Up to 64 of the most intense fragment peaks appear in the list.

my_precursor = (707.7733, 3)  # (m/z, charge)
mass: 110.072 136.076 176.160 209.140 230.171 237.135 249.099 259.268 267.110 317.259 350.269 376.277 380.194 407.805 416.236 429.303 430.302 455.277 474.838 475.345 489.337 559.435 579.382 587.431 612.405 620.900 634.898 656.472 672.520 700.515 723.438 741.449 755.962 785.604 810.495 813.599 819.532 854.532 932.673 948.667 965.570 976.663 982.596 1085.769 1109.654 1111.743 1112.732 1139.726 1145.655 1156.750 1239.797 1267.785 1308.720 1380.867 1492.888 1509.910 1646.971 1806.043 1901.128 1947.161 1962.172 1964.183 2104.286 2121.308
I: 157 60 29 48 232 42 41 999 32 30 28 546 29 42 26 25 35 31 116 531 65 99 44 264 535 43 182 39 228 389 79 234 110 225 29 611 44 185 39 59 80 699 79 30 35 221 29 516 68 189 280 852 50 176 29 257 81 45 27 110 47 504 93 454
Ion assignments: 376.277: y1, 475.345: y2, 612.405: y3, 741.449: y4, 854.532: y5, 982.596: y6, 1145.655: y7, 1308.720: y8, 587.431: b1, 700.515: b2, 813.599: b3, 976.663: b4, 1139.726: b5, 1267.785: b6, 1380.867: b7, 1509.910: b8, 1646.971: b9, 723.438: y4-H2O, 965.570: y6-NH3, 1492.888: b8-NH3, 559.435: a1, 672.520: a2, 785.604: a3, 948.667: a4, 1239.797: a6, 2121.308: precursor, 209.140: int HV-CO, 237.135: int HV, 249.099: int EH-H2O, 267.110: int EH, 380.194: int LEH, 110.072: imm(H), 136.076: imm(Y), 230.171: whole tag
Candidates, best first:
- (tmt)-K(tmt)IIYYQLEHVK(tmt) (confidence 99%)
Elemental formula: C93[13C]12H168N19[15N]3O23
Calculated monoisotopic mass: 2120.2966 Da
Intensity explained: 72%
Cleavages seen: 10 of 10
Protein: Spore coat protein B (cotB, P07789)
Location: 57-67
Taxon: Bacillus subtilis
Observed mass: 2120.298 Da
Order taken from the database: none

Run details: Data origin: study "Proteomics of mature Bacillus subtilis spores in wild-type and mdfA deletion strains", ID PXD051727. Species: Bacillus subtilis PY79. Experimental condition: strain: PY79; material: mature spores; extract: high pH reversed-phase peptide fraction; fraction: 7. The proteins had been digested by trypsin. Mass spectrometer: Orbitrap Fusion.